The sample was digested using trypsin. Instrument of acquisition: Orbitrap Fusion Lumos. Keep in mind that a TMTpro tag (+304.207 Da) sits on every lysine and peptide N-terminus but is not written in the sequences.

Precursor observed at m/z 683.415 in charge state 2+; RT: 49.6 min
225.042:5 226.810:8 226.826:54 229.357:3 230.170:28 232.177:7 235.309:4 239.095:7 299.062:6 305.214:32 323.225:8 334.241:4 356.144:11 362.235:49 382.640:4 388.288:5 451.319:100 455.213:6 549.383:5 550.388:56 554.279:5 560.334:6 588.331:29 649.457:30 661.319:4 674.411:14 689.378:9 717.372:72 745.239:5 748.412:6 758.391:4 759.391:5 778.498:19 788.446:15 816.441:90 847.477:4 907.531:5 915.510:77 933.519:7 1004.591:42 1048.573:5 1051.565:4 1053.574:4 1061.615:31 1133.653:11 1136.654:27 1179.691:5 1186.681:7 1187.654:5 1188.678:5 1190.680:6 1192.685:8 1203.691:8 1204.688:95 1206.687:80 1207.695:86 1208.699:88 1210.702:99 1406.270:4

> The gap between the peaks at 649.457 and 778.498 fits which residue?
The distance between the peaks is 129.041, which fits the residue mass of glutamate (E), 129.043.

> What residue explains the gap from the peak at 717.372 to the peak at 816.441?
Gap 99.069: valine (V), residue mass 99.068.

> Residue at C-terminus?
K = lysine.

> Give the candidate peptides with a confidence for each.
GPEEVVK
Estimated confidence: high

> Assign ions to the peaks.
y1+	451.319
b5+	816.441
b6+	915.510
b4+	717.372
y2+	550.388
b1+	362.235
y6+	1004.591
cleaved tag	305.214
y3+	649.457
b3+	588.331
y4+	778.498
a5+	788.446
precursor-H2O++	674.411
int. PEE	356.144
a4+	689.378
int. PEEV	455.213
a3+	560.334
int. PEEVV	554.279
a1+	334.241

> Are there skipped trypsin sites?
Zero missed sites.